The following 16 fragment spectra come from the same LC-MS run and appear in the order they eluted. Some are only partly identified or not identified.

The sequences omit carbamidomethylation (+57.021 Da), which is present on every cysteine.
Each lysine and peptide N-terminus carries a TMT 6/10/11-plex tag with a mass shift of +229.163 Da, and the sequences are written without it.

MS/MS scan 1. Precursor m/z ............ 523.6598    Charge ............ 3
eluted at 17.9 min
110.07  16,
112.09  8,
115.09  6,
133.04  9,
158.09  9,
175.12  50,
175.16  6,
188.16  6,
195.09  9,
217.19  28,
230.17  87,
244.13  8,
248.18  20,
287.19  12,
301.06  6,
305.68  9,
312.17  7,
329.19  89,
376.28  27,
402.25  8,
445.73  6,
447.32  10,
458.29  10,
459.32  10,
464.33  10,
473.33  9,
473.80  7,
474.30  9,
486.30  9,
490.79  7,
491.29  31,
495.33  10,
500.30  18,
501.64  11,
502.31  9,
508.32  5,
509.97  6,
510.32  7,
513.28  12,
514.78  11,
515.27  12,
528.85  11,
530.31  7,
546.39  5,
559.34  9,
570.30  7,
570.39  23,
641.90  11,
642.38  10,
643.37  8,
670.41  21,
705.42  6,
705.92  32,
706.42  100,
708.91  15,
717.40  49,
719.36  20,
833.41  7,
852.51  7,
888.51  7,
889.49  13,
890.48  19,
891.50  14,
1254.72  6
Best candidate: GPEEKPPK (secure)
Bonds covered: 6 of 7
Fragment ions: whole tag (230.17); b1 (287.19); y1 (376.28); y4++ (464.33); y2 (473.33); b5-H2O++ (491.29); b5++ (500.30); b3 (513.28); y5++ (528.85); y3 (570.39); y7++ (641.90)

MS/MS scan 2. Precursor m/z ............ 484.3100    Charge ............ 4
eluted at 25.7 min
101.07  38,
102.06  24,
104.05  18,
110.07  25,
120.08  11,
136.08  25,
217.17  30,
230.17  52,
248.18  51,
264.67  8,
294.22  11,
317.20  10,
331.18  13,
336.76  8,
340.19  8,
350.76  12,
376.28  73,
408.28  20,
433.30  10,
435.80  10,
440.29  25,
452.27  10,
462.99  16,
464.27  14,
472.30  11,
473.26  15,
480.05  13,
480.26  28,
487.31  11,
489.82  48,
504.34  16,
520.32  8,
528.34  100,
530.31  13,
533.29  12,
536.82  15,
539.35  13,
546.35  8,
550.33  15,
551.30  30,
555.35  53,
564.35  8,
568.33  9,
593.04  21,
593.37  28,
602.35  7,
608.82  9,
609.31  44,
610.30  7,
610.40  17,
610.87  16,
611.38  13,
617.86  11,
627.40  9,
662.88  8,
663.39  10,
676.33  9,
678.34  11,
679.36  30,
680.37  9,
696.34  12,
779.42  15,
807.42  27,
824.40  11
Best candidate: KLPELERPHK (probable)
Bonds covered: 3 of 9
Fragment ions: immonium E (102.06); immonium H (110.07); whole tag (230.17); b1++ (294.22); b2++ (350.76); y1 (376.28); prec-NH3++++ (480.05); b9+++ (520.32); y8++ (617.86)

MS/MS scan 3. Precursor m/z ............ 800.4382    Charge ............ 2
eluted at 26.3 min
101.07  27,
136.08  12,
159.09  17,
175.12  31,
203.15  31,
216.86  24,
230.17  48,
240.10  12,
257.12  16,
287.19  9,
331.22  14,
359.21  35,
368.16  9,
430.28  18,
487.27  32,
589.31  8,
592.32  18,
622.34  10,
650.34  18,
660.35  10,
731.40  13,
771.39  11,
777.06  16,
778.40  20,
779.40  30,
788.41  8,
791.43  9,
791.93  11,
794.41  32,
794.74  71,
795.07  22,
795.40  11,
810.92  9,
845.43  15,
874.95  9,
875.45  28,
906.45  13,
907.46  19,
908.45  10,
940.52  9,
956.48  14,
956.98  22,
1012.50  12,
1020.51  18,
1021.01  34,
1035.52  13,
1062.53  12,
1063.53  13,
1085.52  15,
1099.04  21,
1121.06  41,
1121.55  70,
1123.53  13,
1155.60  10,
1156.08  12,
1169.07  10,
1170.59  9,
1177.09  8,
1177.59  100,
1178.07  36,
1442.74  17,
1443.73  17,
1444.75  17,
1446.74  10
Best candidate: GSAGSAAGGPVEAAIR (probable)
Bonds covered: 9 of 15
Fragment ions: y1 (175.12); whole tag (230.17); b1 (287.19); y4 (430.28); b5 (589.31); b6 (660.35); b7 (731.40); b8 (788.41); prec-H2O++ (791.43); prec-NH3++ (791.93); b9 (845.43); y10 (940.52); y13 (1155.60); b12 (1170.59)

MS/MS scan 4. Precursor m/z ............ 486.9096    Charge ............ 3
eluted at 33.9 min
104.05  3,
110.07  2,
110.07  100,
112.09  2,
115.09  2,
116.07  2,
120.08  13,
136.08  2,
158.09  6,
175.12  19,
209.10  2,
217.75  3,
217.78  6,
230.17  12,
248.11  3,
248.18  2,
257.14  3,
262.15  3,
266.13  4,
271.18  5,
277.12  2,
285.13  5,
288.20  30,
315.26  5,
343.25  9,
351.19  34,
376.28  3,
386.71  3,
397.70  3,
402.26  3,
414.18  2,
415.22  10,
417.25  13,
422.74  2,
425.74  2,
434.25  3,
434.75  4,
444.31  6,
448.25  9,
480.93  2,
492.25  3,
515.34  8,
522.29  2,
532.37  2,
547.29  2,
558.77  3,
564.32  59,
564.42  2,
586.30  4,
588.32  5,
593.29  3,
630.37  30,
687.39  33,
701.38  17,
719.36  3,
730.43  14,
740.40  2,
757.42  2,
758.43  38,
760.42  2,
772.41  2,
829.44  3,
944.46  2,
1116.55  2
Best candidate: DVSGMFTTESR (probable)
Bonds covered: 6 of 10
Fragment ions: immonium M (104.05); immonium R-NH3 (112.09); immonium F (120.08); y1-NH3 (158.09); y1 (175.12); whole tag (230.17); y2 (262.15); y4 (492.25); b4 (588.32); y5 (593.29); b5 (719.36)
Likely also present: ITADGAHFELR (3+), giving y2 (288.20); y3 (417.25); b3 (515.34); y4 (564.32); b4 (630.37); b5 (687.39); y5 (701.38); b6 (758.43); y6 (772.41); y7 (829.44); y8 (944.46); y10 (1116.55)

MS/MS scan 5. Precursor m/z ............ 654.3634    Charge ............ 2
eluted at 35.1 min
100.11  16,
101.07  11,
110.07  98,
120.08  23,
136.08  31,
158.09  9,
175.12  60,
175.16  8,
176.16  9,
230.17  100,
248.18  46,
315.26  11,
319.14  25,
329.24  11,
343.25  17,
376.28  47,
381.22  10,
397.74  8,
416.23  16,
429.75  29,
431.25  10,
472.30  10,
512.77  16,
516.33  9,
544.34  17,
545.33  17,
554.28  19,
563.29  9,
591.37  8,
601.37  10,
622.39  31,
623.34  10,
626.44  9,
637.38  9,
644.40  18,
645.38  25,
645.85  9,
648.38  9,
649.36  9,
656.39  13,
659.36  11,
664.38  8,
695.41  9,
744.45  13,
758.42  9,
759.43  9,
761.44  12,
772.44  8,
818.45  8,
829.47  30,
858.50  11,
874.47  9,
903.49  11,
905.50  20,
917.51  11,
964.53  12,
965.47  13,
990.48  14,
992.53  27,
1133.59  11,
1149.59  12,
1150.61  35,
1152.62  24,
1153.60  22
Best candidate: IEQFASVER (secure)
Bonds covered: 5 of 8
Fragment ions: immonium Q (101.07); immonium F (120.08); y1-NH3 (158.09); y1 (175.12); whole tag (230.17); a1 (315.26); b1 (343.25); b2 (472.30); prec-NH3++ (645.85); b5 (818.45); b6 (905.50); y8 (965.47); b8 (1133.59)

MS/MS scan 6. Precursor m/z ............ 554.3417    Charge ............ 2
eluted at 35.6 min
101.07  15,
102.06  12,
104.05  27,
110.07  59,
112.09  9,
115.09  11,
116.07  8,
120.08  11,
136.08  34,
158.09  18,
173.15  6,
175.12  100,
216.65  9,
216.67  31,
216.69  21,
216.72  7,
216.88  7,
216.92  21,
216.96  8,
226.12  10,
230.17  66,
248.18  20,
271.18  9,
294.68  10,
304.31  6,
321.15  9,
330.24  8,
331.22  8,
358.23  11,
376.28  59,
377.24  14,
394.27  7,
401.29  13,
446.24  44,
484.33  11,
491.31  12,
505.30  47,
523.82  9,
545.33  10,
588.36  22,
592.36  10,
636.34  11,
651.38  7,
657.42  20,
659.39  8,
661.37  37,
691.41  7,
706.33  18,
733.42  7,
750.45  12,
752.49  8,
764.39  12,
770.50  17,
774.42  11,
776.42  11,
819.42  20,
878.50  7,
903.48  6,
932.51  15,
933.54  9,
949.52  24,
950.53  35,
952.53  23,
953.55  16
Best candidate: QVLSLYR (secure)
Bonds covered: 5 of 6
Fragment ions: immonium Q (101.07); immonium R-NH3 (112.09); immonium Y (136.08); y1-NH3 (158.09); y1 (175.12); whole tag (230.17); y2-NH3 (321.15); a1 (330.24); b1 (358.23); y5 (651.38); b4 (657.42); y6-NH3 (733.42); y6 (750.45); b5-H2O (752.49); b5 (770.50)
Likely also present: TDMELLR (2+), giving y3 (401.29); b2 (446.24); y5 (661.37); b4 (706.33); b5 (819.42)

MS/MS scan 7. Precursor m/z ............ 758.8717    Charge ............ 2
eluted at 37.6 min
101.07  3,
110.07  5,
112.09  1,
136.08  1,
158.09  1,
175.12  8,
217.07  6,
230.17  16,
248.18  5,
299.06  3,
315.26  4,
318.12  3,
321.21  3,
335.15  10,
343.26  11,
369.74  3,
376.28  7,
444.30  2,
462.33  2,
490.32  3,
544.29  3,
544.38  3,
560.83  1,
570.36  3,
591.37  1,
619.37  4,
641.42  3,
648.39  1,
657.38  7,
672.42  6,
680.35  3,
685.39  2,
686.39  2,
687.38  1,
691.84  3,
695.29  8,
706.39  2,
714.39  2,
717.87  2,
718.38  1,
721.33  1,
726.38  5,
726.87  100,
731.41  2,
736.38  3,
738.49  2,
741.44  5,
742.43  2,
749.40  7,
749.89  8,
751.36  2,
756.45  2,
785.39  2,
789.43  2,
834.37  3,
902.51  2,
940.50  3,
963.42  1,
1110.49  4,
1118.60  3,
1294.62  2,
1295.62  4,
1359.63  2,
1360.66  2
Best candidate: LFESM(+15.99)LSECR (probable)
Bonds covered: 5 of 9
Fragment ions: immonium R-NH3 (112.09); y1-NH3 (158.09); y1 (175.12); whole tag (230.17); a1 (315.26); y2-NH3 (318.12); y2 (335.15); b1 (343.26); a2 (462.33); b2 (490.32); a3 (591.37); b3 (619.37); prec-CH4SO++ (726.87); b5-CH4SO (789.43); y7-CH4SO (834.37); y8-CH4SO (963.42); y9-CH4SO (1110.49); b8-CH4SO (1118.60)

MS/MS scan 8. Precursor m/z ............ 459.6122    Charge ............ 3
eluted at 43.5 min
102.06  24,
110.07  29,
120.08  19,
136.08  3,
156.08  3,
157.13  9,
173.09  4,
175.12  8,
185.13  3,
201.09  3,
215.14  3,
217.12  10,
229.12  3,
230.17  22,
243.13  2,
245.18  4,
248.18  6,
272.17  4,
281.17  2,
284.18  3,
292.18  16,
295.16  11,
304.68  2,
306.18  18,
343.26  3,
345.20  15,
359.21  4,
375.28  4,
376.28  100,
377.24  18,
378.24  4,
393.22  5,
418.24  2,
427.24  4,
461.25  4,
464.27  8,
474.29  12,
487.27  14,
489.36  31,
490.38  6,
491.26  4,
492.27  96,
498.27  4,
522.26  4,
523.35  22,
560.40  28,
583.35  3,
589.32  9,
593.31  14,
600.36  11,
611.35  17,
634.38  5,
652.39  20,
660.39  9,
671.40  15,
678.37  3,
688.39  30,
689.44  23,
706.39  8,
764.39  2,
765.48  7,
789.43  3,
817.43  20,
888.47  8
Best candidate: DFPVEAIK (secure)
Bonds covered: 7 of 7
Fragment ions: immonium E (102.06); immonium F (120.08); int. AI-CO (157.13); int. EA-CO (173.09); int. AI (185.13); int. EA (201.09); int. VE (229.12); whole tag (230.17); y2++ (245.18); b1 (345.20); y1 (376.28); a2 (464.27); y2 (489.36); b2 (492.27); y3 (560.40); b3 (589.32); a4 (660.39); b4 (688.39); y4 (689.44); a5 (789.43); b5 (817.43); b6 (888.47)
Likely also present: EQLAIAEFAR (3+), giving y1 (175.12); y3 (393.22); b2 (487.27); y4 (522.26); y5 (593.31); b3 (600.36); y6 (706.39)

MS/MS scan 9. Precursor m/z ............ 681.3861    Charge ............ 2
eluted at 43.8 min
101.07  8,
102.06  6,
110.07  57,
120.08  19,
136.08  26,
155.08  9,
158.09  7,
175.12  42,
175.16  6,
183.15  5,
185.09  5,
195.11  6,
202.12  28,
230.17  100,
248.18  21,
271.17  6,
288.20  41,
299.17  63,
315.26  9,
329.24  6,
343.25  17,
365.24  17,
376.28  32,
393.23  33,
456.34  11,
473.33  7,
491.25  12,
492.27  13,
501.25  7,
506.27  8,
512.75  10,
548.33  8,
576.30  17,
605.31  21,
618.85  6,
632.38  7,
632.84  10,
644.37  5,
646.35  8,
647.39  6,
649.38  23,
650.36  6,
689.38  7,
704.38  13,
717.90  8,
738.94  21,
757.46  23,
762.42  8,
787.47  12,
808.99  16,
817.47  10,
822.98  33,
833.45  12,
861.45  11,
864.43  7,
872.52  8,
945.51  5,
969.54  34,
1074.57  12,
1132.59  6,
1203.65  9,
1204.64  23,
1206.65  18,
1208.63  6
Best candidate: YPDVIQELR (secure)
Bonds covered: 6 of 8
Fragment ions: immonium Q (101.07); immonium E (102.06); immonium Y (136.08); y1-NH3 (158.09); y1 (175.12); whole tag (230.17); y2-NH3 (271.17); y2 (288.20); a1 (365.24); b1 (393.23); b3 (605.31); b4 (704.38); y6 (757.46); b5 (817.47); y8 (969.54); b7 (1074.57)

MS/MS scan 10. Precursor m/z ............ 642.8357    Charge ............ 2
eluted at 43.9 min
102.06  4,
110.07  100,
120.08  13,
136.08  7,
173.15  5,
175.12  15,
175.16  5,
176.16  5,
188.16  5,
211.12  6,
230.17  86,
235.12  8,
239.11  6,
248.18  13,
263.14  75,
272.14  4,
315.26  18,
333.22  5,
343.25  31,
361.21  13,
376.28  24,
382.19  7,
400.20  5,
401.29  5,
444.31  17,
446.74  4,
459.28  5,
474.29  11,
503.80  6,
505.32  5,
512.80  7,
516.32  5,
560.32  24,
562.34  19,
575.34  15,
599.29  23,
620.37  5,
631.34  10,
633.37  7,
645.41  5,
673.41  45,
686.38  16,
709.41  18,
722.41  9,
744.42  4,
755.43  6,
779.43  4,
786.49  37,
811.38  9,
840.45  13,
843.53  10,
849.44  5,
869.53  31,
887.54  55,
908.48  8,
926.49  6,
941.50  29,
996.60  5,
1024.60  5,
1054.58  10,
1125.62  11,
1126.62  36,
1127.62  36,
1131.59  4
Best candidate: MLPDYFNR (probable)
Bonds covered: 5 of 7
Fragment ions: immonium F (120.08); immonium Y (136.08); y1 (175.12); whole tag (230.17); y2-NH3 (272.14); a1 (333.22); b1 (361.21); b2 (474.29); y4 (599.29); b4 (686.38); y6 (811.38); b5 (849.44)

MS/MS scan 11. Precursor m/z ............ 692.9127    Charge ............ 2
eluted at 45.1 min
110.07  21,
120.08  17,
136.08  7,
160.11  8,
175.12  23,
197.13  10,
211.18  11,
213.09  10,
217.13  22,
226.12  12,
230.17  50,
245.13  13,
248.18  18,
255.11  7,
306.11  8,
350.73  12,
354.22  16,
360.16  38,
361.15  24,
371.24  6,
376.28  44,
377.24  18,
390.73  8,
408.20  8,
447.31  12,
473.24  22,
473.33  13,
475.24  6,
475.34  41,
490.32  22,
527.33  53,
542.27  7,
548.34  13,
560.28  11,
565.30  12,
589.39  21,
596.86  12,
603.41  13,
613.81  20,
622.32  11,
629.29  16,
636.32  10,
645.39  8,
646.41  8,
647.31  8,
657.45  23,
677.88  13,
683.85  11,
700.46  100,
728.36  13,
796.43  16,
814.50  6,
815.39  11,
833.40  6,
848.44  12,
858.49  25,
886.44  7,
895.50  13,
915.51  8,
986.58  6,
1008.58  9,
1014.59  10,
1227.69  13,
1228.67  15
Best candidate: FLVGPDGVPVR (secure)
Bonds covered: 8 of 10
Fragment ions: immonium F (120.08); y1 (175.12); whole tag (230.17); y3-NH3 (354.22); y3 (371.24); b1 (377.24); b2 (490.32); y5 (527.33); int. PDGVPV (565.30); b3 (589.39); b4 (646.41); y8 (796.43); b6 (858.49); y9 (895.50); b7 (915.51); y10 (1008.58); b8 (1014.59)

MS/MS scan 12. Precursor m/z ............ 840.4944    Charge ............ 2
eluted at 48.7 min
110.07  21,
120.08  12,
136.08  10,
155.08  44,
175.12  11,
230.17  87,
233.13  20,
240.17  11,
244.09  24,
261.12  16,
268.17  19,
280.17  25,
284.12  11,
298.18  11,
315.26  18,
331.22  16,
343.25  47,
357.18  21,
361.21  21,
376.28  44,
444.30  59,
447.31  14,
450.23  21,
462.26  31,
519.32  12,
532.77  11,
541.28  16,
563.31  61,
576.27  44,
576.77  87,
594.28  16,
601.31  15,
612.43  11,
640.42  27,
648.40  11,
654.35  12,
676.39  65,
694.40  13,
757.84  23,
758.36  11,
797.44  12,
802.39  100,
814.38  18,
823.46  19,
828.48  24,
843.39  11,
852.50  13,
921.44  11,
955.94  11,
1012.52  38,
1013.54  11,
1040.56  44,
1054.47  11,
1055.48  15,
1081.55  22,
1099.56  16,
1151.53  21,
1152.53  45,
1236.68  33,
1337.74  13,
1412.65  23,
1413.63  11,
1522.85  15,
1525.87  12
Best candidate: LTPVPDSFFAK (secure)
Bonds covered: 6 of 10
Fragment ions: immonium F (120.08); whole tag (230.17); int. TPV-H2O (280.17); int. TPV (298.18); a1 (315.26); b1 (343.25); y1 (376.28); b2 (444.30); y2 (447.31); a4 (612.43); b4 (640.42); y5 (828.48); b6 (852.50); y7 (1040.56); y9 (1236.68); y10 (1337.74)

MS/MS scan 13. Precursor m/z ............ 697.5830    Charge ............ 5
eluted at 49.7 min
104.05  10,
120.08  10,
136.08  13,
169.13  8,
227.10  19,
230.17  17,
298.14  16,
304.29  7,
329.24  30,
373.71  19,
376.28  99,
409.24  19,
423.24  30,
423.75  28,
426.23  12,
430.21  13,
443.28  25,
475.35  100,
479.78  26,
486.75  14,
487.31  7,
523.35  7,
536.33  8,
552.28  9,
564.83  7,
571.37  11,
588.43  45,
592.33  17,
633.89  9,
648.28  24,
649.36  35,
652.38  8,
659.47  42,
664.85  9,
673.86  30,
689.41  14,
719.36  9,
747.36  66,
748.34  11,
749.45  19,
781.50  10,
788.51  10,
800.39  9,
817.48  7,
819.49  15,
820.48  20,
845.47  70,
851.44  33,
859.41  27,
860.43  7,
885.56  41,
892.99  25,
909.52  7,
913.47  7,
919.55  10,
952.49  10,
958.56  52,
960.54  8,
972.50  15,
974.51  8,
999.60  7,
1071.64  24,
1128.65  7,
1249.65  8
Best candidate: SFQGPVLIGSSQGGVNIEDVAAENPEAIVK (probable)
Bonds covered: 12 of 29
Fragment ions: immonium F (120.08); int. PE (227.10); whole tag (230.17); int. PEA (298.14); y1 (376.28); int. FQGP (430.21); y6++ (443.28); y2 (475.35); y3 (588.43); b3 (592.33); b4 (649.36); y4 (659.47); y5 (788.51); a6 (817.48); b6 (845.47); y6 (885.56); b7 (958.56); y7 (999.60); b8 (1071.64)
Likely also present: ECEVPPSLTPADVFFR (3+), giving b3 (648.28); b4 (747.36); y7 (851.44); y8 (952.49)

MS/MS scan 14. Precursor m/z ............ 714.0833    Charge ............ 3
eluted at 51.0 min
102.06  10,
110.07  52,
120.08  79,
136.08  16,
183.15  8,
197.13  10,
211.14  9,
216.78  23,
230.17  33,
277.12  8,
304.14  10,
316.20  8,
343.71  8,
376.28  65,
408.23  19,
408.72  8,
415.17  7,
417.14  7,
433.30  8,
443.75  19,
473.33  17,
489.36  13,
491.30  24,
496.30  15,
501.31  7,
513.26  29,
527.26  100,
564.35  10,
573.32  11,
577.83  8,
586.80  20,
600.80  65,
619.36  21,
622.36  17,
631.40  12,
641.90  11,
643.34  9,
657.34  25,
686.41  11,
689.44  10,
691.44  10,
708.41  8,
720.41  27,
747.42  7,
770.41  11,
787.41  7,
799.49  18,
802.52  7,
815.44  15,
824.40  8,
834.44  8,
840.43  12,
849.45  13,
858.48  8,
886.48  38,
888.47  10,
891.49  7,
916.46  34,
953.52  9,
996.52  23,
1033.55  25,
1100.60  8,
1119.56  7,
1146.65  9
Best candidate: ELISADLEHTLAELK (probable)
Bonds covered: 6 of 14
Fragment ions: immonium E (102.06); immonium H (110.07); whole tag (230.17); y1 (376.28); y2 (489.36); y4 (689.44); prec-NH3+++ (708.41); y5 (802.52); b6 (858.48); b8 (1100.60)
Likely also present: AANSLEAFIFETQDK (3+), giving y2 (491.30); b4 (573.32); b5 (686.41); y4 (720.41); b6 (815.44); y5 (849.45); b7 (886.48); y6 (996.52); b8 (1033.55); b9 (1146.65)

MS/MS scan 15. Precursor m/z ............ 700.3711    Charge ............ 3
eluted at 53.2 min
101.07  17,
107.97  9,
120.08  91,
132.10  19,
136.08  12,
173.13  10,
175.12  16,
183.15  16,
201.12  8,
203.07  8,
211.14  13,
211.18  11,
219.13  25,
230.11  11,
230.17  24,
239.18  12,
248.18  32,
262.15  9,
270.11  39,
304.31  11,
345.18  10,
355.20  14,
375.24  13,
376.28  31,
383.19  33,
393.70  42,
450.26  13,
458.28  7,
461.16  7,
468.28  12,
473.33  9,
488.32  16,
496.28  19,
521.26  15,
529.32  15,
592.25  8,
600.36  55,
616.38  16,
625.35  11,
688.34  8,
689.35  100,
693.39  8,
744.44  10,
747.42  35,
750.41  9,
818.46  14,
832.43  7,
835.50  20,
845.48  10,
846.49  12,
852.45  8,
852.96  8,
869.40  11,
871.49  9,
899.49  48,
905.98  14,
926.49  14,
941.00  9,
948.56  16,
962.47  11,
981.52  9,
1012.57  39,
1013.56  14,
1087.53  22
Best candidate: M(+15.99)GSPAPLLPGDLLGGGSDSI (probable)
Bonds covered: 7 of 19
Fragment ions: y1 (132.10); y2-H2O (201.12); y2 (219.13); whole tag (230.17); int. PGD (270.11); int. LPGD (383.19); int. PGDLL (496.28); b3 (521.26); y7 (592.25); b5-CH4SO (625.35); b5 (689.35); a7 (871.49); b7 (899.49); b8 (1012.57); y12 (1087.53)

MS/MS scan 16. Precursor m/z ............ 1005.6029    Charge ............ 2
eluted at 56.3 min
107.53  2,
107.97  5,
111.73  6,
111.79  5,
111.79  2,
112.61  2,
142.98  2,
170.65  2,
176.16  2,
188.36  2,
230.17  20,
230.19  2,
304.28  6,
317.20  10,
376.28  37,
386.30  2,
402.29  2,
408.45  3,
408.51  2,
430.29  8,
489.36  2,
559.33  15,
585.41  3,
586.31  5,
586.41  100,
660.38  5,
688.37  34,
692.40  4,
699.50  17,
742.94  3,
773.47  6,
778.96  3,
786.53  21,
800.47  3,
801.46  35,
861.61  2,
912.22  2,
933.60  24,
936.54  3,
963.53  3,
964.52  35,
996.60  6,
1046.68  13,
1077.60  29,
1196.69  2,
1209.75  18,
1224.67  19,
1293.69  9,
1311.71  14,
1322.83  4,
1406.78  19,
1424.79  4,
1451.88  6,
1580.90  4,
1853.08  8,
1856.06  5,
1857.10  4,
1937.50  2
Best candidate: SLEEIYLFSLPIK (uncertain) / SLEEIYLFSLPLK (outside chance)
Fragment ions for the first candidate: whole tag (230.17); b1 (317.20); y1 (376.28); a2 (402.29); b2 (430.29); y2 (489.36); b3 (559.33); y3 (586.41); a4 (660.38); b4 (688.37); y4 (699.50); a5 (773.47); y5 (786.53); b5 (801.46); y6 (933.60); b6 (964.52); prec-H2O++ (996.60); y7 (1046.68); b7 (1077.60); y8 (1209.75); b8 (1224.67); b9-H2O (1293.69); b9 (1311.71); y9 (1322.83); b10-H2O (1406.78); b10 (1424.79); y10 (1451.88)

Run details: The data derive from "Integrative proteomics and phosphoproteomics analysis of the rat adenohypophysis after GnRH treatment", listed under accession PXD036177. The specimen is from Rattus norvegicus. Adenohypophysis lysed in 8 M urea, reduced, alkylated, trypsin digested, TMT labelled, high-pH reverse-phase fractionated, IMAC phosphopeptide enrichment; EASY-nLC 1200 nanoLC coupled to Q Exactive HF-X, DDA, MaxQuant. Proteolysis was carried out with trypsin. These are HCD spectra.